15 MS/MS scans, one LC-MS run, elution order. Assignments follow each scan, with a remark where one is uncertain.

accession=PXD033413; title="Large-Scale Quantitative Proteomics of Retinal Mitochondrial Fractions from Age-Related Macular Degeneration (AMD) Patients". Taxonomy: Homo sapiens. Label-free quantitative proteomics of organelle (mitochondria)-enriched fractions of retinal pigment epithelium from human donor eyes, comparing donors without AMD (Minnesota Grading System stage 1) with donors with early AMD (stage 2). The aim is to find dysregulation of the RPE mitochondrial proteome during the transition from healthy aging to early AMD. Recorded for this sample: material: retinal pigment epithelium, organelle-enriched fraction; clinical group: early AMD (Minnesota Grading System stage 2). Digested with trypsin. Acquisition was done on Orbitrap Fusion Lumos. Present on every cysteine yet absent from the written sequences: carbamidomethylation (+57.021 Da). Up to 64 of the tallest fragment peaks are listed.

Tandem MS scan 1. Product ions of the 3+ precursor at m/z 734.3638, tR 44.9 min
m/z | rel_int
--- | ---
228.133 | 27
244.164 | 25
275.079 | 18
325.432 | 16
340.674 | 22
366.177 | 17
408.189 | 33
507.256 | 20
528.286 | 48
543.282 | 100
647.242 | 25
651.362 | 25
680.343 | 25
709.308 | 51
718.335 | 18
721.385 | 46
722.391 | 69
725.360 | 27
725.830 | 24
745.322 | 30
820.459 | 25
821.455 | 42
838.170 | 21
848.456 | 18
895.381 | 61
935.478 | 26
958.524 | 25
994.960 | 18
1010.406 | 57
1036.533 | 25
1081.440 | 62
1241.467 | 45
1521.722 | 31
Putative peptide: LVSSLREEDEYSIHPPSSR
Match probability: 60%
Precursor neutral mass: 2200.070 Da
Peak identities: 543.28 y5; 680.34 y6; 340.67 y6++; 994.96 y17++; 1521.72 b13

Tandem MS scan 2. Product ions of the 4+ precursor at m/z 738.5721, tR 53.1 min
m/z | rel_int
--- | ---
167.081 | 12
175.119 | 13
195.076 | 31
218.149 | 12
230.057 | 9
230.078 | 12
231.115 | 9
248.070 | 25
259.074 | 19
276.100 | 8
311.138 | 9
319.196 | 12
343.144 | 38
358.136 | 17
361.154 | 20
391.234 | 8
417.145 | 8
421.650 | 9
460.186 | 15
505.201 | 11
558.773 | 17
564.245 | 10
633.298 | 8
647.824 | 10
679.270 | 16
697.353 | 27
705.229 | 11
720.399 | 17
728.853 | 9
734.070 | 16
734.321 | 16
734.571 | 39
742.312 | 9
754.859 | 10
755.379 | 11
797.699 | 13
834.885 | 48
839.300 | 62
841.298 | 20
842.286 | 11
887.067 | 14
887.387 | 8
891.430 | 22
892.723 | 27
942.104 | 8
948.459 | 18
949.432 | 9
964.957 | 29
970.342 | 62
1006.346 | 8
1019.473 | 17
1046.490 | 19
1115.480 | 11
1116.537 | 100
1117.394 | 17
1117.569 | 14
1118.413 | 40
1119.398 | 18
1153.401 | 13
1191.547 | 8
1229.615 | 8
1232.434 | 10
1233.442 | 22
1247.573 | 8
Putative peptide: QM[Oxidation]GTECHYFICDVGNREEVYQTAK
Match probability: 90%
Modifications: oxidation on M2 | Calculated monoisotopic mass: 2950.2684 Da | Cleavages seen: 10 of 23 | Organism: Homo sapiens | Precursor neutral mass: 2950.259 Da
Peak identities: 218.15 y2; 319.20 y3; 647.82 y11++; 697.35 y12++; 754.86 y13++; 834.89 y14++; 891.43 y15++; 964.96 y16++; 1046.49 y17++; 892.72 y22+++; 276.10 b2; 259.07 b2-NH3; 417.15 b4-NH3; 705.23 b6-H2O; 842.29 b7-H2O; 421.65 b7-H2O++; 1006.35 b8-NH3; 1153.40 b9-NH3; 734.07 p-H2O++++; 734.32 p-NH3++++; 734.57 p-NH3++++ iso1
Another precursor seems to contribute: GANDFMCDEMER/2 at m/z 737.77, with 175.12 y1; 358.14 b4; 505.20 b5; 564.25 y4; 679.27 y5; 839.30 y6; 970.34 y7; 1232.43 y9

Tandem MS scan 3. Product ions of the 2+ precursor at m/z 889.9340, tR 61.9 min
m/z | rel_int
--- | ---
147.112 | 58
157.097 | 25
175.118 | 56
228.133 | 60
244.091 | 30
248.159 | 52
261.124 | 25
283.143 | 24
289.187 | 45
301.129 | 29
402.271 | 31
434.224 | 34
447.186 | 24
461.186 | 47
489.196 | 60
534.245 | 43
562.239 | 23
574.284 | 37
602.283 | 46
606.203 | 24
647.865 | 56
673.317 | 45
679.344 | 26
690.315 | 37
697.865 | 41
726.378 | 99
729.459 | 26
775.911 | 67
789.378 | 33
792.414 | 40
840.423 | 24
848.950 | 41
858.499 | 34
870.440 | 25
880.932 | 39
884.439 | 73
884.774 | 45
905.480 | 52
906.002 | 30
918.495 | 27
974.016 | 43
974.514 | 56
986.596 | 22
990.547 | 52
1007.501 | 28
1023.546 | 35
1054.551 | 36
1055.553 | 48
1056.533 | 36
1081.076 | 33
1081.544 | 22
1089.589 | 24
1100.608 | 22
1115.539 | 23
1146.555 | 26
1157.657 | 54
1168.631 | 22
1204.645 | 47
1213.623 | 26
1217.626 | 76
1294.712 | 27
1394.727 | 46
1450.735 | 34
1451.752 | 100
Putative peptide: FYNHPLHFVFNDTK
Match probability: 90%
Modifications: none | Calculated monoisotopic mass: 1777.8576 Da | Cleavages seen: 4 of 13 | Precursor neutral mass: 1777.853 Da
Peak identities: 147.11 y1; 248.16 y2; 870.44 y7; 1217.63 y10; 562.24 b4; 283.14 a2; 534.25 a4; 880.93 p-H2O++

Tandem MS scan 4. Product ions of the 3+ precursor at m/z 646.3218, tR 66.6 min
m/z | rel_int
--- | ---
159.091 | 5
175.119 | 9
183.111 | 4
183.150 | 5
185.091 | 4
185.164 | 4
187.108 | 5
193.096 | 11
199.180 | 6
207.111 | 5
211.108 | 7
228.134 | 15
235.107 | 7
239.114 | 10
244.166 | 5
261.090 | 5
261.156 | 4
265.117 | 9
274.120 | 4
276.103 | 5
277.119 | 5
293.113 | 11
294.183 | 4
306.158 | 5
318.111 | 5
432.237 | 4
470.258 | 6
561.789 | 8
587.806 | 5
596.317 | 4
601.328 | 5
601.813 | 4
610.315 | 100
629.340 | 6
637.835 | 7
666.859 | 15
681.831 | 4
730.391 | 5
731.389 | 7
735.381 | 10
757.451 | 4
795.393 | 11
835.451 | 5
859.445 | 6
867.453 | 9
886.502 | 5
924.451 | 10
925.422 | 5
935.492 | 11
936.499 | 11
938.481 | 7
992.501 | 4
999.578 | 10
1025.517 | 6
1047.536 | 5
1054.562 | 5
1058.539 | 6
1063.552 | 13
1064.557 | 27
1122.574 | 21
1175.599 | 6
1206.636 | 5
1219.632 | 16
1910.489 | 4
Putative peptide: SGMESILPPSAHELAQNR
Match probability: 99%
Modifications: none | Calculated monoisotopic mass: 1935.9473 Da | Cleavages seen: 9 of 17 | Organism: Homo sapiens | Precursor neutral mass: 1935.944 Da
Peak identities: 175.12 y1; 730.39 y6; 867.45 y7; 938.48 y8; 1025.52 y9; 1122.57 y10; 561.79 y10++; 1219.63 y11; 610.32 y11++; 666.86 y12++; 276.10 b3; 601.81 y11-NH3++

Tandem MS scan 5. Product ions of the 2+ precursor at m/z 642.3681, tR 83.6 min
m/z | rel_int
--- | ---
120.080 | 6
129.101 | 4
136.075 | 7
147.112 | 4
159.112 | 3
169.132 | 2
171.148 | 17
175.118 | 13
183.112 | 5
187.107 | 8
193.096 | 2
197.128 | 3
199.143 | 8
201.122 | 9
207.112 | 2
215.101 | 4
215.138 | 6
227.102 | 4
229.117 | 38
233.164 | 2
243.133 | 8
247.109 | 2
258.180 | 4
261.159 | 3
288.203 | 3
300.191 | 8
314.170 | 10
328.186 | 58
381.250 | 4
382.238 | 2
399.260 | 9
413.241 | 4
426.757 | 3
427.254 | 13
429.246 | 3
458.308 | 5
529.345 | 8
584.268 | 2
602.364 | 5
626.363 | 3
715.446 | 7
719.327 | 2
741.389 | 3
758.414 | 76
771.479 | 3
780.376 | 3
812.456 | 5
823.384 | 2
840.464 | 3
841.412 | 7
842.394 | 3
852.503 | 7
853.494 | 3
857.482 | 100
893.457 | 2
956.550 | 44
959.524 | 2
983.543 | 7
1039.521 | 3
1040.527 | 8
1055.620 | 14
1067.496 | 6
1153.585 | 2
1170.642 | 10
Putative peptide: LDVKKNPVQDK
Match probability: 85%
Modifications: none | Calculated monoisotopic mass: 1282.7245 Da | Cleavages seen: 4 of 10 | Organism: Homo sapiens | Precursor neutral mass: 1282.722 Da
Peak identities: 147.11 y1; 956.55 y8; 1055.62 y9; 1170.64 y10; 229.12 b2; 328.19 b3; 129.10 y1-H2O; 201.12 a2; 300.19 a3

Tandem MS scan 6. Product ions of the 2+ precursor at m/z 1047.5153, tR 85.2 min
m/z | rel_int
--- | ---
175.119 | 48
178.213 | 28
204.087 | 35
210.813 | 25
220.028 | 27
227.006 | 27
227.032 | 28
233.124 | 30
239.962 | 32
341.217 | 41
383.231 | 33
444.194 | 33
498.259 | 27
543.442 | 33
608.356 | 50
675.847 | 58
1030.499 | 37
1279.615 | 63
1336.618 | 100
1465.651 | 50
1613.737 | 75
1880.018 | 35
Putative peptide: LPTAVFEGPSFGYTEHSVR
Match probability: 90%
Modifications: none | Calculated monoisotopic mass: 2093.0218 Da | Cleavages seen: 5 of 18 | Organism: Homo sapiens | Precursor neutral mass: 2093.016 Da
Peak identities: 175.12 y1; 1279.62 y11; 1336.62 y12; 1465.65 y13; 383.23 b4

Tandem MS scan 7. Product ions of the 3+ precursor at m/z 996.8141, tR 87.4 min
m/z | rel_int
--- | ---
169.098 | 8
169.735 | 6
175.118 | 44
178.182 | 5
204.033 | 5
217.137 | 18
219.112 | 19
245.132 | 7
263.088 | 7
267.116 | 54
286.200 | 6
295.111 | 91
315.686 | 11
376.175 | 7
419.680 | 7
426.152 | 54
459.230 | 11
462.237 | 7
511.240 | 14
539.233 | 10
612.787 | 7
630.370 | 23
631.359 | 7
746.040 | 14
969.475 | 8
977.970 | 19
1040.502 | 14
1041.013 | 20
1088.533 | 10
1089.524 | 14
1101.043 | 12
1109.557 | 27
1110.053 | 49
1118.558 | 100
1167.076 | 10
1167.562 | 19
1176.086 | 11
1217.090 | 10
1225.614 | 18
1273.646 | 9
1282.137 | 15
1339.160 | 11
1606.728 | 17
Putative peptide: YMMIVDPAISSSGPAGSYRPYDEGLRR
Match probability: 90%
Modifications: none | Calculated monoisotopic mass: 2987.4270 Da | Cleavages seen: 9 of 26 | Organism: Homo sapiens | Precursor neutral mass: 2987.420 Da
Peak identities: 175.12 y1; 630.37 y5; 315.69 y5++; 977.97 y18++; 1118.56 y21++; 1176.09 y22++; 1225.61 y23++; 1282.14 y24++; 295.11 b2; 426.15 b3; 539.23 b4; 1041.01 b20++; 969.48 y18-NH3++; 1109.56 y21-H2O++; 1110.05 y21-NH3++; 1167.08 y22-H2O++; 1167.56 y22-NH3++; 1217.09 y23-NH3++; 1273.65 y24-NH3++; 1339.16 y25-NH3++; 267.12 a2; 511.24 a4; 169.10 internal PA; 217.14 internal MI-CO; 245.13 internal MI; 263.09 internal MM; 376.18 internal MMI

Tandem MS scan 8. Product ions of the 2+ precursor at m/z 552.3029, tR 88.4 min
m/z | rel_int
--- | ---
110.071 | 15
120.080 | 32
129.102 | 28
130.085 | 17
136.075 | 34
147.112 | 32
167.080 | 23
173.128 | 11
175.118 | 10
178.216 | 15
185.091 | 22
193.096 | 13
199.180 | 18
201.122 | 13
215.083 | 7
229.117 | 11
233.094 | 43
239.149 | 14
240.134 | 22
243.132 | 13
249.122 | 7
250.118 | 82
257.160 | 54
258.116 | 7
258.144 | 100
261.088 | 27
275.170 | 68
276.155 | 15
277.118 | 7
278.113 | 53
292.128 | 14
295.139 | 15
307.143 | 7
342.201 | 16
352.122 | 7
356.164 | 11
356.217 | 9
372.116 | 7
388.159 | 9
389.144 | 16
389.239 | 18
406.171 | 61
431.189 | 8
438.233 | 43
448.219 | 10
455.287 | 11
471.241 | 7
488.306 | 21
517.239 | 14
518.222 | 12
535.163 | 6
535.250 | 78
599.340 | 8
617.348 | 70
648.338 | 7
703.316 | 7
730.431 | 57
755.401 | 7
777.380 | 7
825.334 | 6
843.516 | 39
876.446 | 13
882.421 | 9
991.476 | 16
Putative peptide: EMLIEVIEK
Match probability: 99%
Modifications: none | Calculated monoisotopic mass: 1102.5944 Da | Cleavages seen: 7 of 8 | Organism: Homo sapiens | Precursor neutral mass: 1102.591 Da
Peak identities: 147.11 y1; 276.16 y2; 389.24 y3; 488.31 y4; 617.35 y5; 730.43 y6; 843.52 y7; 261.09 b2; 129.10 y1-H2O; 130.09 y1-NH3; 258.14 y2-H2O; 599.34 y5-H2O; 356.16 b3-H2O; 233.09 a2; 342.20 internal IEV; 356.22 internal LIE; 455.29 internal LIEV; 471.24 internal EVIE

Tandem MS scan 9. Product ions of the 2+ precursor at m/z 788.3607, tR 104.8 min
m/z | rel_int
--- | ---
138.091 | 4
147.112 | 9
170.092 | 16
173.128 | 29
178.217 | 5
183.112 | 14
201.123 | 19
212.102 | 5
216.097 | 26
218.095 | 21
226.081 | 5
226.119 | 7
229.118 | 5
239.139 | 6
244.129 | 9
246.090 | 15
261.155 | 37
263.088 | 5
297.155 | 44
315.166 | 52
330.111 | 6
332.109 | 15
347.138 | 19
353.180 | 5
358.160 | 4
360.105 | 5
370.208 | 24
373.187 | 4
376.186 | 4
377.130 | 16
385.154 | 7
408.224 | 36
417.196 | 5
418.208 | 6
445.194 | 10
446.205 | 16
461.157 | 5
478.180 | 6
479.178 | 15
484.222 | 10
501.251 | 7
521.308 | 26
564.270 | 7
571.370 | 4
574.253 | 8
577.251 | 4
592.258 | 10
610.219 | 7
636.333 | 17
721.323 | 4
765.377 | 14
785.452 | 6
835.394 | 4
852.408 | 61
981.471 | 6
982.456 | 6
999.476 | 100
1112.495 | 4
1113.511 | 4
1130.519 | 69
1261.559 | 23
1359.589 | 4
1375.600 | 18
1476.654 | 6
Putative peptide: VTNMMFSEDLFNK
Match probability: 99%
Modifications: none | Calculated monoisotopic mass: 1574.7109 Da | Cleavages seen: 12 of 12 | Organism: Homo sapiens | Precursor neutral mass: 1574.707 Da
Peak identities: 147.11 y1; 261.16 y2; 408.22 y3; 521.31 y4; 636.33 y5; 765.38 y6; 852.41 y7; 999.48 y8; 1130.52 y9; 1261.56 y10; 1375.60 y11; 1476.65 y12; 201.12 b2; 315.17 b3; 446.21 b4; 577.25 b5; 244.13 y2-NH3; 981.47 y8-H2O; 982.46 y8-NH3; 183.11 b2-H2O; 297.16 b3-H2O; 173.13 a2; 418.21 a4; 216.10 internal TN; 218.10 internal NM-CO; 229.12 internal DL; 246.09 internal NM; 263.09 internal MM; 332.11 internal SED; 347.14 internal TNM; 358.16 internal EDL; 376.19 internal DLF; 377.13 internal NMM; 445.19 internal SEDL; 478.18 internal TNMM; 479.18 internal FSED

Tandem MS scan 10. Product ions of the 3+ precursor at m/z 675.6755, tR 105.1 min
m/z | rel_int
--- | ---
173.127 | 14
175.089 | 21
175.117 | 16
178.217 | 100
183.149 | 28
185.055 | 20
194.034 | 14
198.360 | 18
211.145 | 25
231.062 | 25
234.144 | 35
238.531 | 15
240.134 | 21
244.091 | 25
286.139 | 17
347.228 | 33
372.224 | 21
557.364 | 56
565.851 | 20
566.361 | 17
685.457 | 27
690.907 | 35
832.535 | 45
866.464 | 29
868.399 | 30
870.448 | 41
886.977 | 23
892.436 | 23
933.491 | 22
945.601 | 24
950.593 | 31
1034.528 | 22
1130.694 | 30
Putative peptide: DGIDDESYGQIFKPIISK
Match probability: 99%
Modifications: none | Calculated monoisotopic mass: 2024.0102 Da | Cleavages seen: 9 of 17 | Organism: Homo sapiens | Precursor neutral mass: 2024.005 Da
Peak identities: 234.14 y2; 347.23 y3; 557.36 y5; 685.46 y6; 832.54 y7; 945.60 y8; 1130.69 y10; 565.85 y10++; 690.91 y12++; 870.45 y15++; 286.14 b3

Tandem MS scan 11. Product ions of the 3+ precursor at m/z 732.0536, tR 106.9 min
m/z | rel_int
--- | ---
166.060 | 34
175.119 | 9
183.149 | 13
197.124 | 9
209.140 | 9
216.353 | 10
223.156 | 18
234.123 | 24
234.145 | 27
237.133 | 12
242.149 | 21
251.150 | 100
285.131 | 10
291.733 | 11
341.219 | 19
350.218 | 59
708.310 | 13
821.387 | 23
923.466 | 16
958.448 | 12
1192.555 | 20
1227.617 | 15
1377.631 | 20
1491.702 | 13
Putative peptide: IHVLQILGQSFHLTEEDSK
Match probability: 90%
Modifications: none | Calculated monoisotopic mass: 2193.1430 Da | Cleavages seen: 8 of 18 | Organism: Homo sapiens | Precursor neutral mass: 2193.139 Da
Peak identities: 234.15 y2; 708.31 y6; 821.39 y7; 958.45 y8; 1192.56 y10; 1377.63 y12; 251.15 b2; 350.22 b3; 223.16 a2; 209.14 internal HV-CO; 237.13 internal HV; 242.15 internal LQ; 341.22 internal VLQ

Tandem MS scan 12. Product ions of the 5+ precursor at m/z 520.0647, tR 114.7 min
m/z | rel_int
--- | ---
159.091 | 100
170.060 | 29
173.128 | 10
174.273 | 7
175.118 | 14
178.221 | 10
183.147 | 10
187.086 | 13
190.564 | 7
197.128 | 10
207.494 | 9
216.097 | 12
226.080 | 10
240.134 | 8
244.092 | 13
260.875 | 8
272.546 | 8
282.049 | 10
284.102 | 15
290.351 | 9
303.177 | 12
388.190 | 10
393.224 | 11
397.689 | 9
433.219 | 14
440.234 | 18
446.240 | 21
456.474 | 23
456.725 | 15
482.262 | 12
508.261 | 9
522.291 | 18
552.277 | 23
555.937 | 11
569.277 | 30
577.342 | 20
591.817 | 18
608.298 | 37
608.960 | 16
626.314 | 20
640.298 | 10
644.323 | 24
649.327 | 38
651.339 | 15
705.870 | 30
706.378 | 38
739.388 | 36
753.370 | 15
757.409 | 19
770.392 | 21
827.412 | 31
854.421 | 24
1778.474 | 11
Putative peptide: EKEISGLWNELDSLKDAVEHQR
Match probability: 99%
Modifications: none | Calculated monoisotopic mass: 2595.2929 Da | Cleavages seen: 13 of 21 | Organism: Homo sapiens | Precursor neutral mass: 2595.287 Da
Peak identities: 175.12 y1; 303.18 y2; 440.23 y3; 569.28 y4; 739.39 y6; 854.42 y7; 591.82 y10++; 649.33 y11++; 433.22 y11+++; 705.87 y12++; 770.39 y13++; 827.41 y14++; 644.32 b6; 757.41 b7; 240.13 b2-H2O; 482.26 b4-H2O; 626.31 b6-H2O; 216.10 internal NE-CO; 226.08 internal NE-H2O; 244.09 internal NE; 159.09 imm(W); 706.38 y12++ iso1

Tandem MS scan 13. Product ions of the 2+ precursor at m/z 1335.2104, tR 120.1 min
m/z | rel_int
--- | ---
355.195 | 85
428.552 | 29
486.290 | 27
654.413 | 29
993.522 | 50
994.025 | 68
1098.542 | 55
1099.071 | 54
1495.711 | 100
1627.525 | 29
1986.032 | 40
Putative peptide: SLTALPTPPPPVHLDYNSDSPLLPK
Match probability: 60%
Precursor neutral mass: 2668.406 Da
Peak identities: 654.41 y6; 1986.03 y18; 993.52 y18++; 486.29 b5; 355.20 b4-H2O; 994.03 y18++ iso1

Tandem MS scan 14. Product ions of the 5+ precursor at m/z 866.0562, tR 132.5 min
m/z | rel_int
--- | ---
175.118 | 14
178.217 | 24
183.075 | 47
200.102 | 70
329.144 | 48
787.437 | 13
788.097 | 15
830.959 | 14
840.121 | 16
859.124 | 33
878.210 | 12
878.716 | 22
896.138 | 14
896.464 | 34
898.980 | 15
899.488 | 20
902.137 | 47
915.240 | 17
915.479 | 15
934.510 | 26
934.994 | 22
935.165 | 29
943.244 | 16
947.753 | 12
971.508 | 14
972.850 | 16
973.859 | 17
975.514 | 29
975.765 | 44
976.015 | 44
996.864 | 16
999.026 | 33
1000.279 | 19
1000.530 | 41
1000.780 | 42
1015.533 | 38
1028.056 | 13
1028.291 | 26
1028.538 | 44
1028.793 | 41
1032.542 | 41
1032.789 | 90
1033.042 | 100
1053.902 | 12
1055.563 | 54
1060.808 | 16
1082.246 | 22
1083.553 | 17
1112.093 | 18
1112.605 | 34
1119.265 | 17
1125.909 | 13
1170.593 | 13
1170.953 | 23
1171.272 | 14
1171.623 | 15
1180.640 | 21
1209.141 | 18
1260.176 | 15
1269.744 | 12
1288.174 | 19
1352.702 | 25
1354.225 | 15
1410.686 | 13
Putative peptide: AQEVLEFHQSLGALVEGTGHLLEAHYARPEVVGQTSALLR
Match probability: 90%
Modifications: none | Calculated monoisotopic mass: 4325.2557 Da | Cleavages seen: 17 of 39 | Organism: Homo sapiens | Precursor neutral mass: 4325.245 Da
Peak identities: 175.12 y1; 898.98 y16++; 934.51 y17++; 999.03 y18++; 1055.56 y19++; 1112.09 y20++; 1180.64 y21++; 787.44 y21+++; 1209.14 y22++; 840.12 y23+++; 1288.17 y24++; 859.12 y24+++; 1352.70 y25++; 902.14 y25+++; 935.17 y26+++; 972.85 y27+++; 1015.53 y29+++; 1082.25 y31+++; 200.10 b2; 329.14 b3; 1410.69 b13; 1171.62 y21-H2O++; 183.08 b2-NH3; 896.46 b17-NH3++; 899.49 y16++ iso1

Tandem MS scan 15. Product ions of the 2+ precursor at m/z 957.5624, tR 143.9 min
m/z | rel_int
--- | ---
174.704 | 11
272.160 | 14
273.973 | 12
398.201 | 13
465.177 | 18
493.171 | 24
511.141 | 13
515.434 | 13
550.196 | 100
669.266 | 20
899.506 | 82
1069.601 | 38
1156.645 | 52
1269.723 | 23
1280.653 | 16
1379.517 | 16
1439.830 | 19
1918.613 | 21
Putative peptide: FLLTGLLSGLPAPQFAIR
Match probability: 90%
Modifications: none | Calculated monoisotopic mass: 1913.1139 Da | Cleavages seen: 5 of 17 | Organism: Homo sapiens | Precursor neutral mass: 1913.110 Da
Peak identities: 899.51 y8; 1069.60 y10; 1156.65 y11; 1269.72 y12; 1439.83 y14; 272.16 internal LTG